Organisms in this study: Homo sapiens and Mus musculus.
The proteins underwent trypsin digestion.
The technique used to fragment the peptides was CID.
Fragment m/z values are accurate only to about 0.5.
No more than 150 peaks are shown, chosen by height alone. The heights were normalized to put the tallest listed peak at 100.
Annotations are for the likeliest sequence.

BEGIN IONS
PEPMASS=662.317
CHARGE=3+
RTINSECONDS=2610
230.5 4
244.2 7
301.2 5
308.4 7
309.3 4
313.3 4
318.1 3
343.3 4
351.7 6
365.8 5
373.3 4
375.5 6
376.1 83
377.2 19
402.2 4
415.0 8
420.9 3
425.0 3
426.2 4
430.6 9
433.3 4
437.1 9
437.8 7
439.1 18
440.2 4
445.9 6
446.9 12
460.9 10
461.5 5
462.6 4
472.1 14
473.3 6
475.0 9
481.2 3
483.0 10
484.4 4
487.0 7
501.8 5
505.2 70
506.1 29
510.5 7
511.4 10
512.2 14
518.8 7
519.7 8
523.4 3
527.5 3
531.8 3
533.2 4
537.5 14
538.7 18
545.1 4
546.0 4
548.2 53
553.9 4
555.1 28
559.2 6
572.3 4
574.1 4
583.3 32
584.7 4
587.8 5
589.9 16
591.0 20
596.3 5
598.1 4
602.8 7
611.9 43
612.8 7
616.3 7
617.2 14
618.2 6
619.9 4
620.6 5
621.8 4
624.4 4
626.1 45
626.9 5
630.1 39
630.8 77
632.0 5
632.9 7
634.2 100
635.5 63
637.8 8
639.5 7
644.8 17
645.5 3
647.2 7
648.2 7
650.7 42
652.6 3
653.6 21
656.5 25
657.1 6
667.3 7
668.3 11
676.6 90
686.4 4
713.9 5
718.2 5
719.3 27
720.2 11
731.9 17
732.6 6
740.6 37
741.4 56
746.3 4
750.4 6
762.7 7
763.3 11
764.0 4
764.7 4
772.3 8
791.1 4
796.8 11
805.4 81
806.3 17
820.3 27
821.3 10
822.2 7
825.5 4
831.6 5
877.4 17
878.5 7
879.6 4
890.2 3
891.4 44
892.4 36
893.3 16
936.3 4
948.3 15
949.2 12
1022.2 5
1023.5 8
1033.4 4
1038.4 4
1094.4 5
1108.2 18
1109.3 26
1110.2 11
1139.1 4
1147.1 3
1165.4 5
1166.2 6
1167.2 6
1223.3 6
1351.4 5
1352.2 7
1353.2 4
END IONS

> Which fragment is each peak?
376.1 y1; 505.2 y2; 634.2 y3; 763.3 y4; 877.4 y6; 439.1 y6++; 519.7 y7++; 1094.4 y8; 548.2 y8++; 472.1 b2; 559.2 b3; 719.3 b4; 891.4 b6; 948.3 b7; 475.0 b7++; 555.1 b8++; 611.9 b10++; 1351.4 b11; 676.6 b11++; 740.6 b12++; 805.4 b13++; 617.2 y3-NH3; 538.7 y8-H2O++; 731.9 b12-H2O++; 583.3 y9++ or b9++; 820.3 y5 or b5; 656.5 parent-H2O+++; 377.2 y1 M+1; 506.1 y2 M+1; 618.2 y3-NH3 M+1; 720.2 b4 M+1; 878.5 y6 M+1

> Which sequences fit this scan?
{"[TMT6plex]-LESC[Carbamidomethyl]TAGC[Carbamidomethyl]GGEEEK[TMT6plex]": "very high, 99%"}

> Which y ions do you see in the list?
y1, y2, y3, y4, y6, y7 and y8.